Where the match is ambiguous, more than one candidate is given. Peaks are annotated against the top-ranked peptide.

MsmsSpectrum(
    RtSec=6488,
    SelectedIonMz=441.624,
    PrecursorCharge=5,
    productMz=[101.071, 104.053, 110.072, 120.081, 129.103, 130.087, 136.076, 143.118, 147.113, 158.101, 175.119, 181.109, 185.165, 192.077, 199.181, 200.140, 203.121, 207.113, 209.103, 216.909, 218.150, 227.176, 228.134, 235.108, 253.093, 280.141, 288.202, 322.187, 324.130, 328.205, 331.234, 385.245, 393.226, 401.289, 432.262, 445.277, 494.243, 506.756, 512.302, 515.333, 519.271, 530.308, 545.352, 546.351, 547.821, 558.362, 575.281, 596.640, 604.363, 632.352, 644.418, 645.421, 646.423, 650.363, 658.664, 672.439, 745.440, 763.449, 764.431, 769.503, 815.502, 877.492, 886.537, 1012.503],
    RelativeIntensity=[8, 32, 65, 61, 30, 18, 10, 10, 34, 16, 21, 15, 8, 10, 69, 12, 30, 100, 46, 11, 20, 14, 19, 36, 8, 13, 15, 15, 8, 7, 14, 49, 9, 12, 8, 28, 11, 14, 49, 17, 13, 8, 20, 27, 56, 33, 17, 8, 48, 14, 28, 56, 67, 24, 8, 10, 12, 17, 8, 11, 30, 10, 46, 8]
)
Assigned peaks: imm. Q 101.071, imm. M 104.053, imm. H 110.072, imm. F 120.081, y1 175.119, a2 203.121, y2 288.202, internal-LHA 322.187, internal-ADH 324.130, y3 401.289, y8++ 506.756, y4 515.333, b9-H2O++ 519.271, y9++ 575.281, y14+++ 596.640, y16+++ 658.664, y8 1012.503
Peptide: MVADHLQFLHAEC[+57.0215]HNIIR
Certainty: probable
Next best: none
Elemental formula: C96H150N30O26S2 | Matched intensity: 23% | Species: Homo sapiens | Order taken from the database: M1-V2, A3-D4, H5-L9, A11-H14
Likely also present: LIAHAGSLLNLAK (3+, m/z 440.94): y1 147.113, y2 218.150, b2 227.176, y3 331.234, y4 445.277, y5 558.362, b7 650.363, b8 763.449, y8 815.502, y9 886.537

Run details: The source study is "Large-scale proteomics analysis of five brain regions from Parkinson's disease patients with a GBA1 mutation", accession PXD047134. Taxonomy: Homo sapiens. Conditions of this sample: material: brain tissue; clinical group: idiopathic Parkinson's disease. Proteins were cut into peptides with trypsin. Tandem mass spectra were obtained on Q Exactive HF by means of HCD fragmentation.